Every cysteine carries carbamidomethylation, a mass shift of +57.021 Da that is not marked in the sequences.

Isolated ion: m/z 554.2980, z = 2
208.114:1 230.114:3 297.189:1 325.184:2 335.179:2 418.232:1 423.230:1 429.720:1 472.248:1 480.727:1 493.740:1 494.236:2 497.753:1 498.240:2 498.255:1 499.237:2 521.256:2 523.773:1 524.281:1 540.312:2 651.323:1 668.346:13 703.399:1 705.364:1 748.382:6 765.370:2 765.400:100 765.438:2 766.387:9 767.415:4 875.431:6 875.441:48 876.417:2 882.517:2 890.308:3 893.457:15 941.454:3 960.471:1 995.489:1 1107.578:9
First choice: LTQPIGDHAR, 0.99
Modified residues: none; Molecular formula: C47H78N16O15; Precursor error: -1.6 ppm; Matched intensity: 71%; Cleavages seen: 5 of 9; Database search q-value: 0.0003; Stretches of unproven order: I5-G6, D7-R10
Labelled peaks:
- 498.240: y4
- 668.346: y6 +IG
- 765.400: y7 +P
- 893.457: y8 +Q
- 497.753: y9²⁺ +T
- 651.323: y6-NH3
- 875.441: y8-H2O
- 325.184: b3-H2O
- 230.114: int. TQ
- 498.255: y9²⁺ iso1

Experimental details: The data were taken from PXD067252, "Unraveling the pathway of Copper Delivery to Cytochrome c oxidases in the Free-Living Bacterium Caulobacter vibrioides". The sample analysed here came from Caulobacter vibrioides NA1000. Sample conditions: strain: NA1000; material: whole cells. Proteins were subjected to digestion with trypsin. Measurements were performed with timsTOF Pro as the instrument.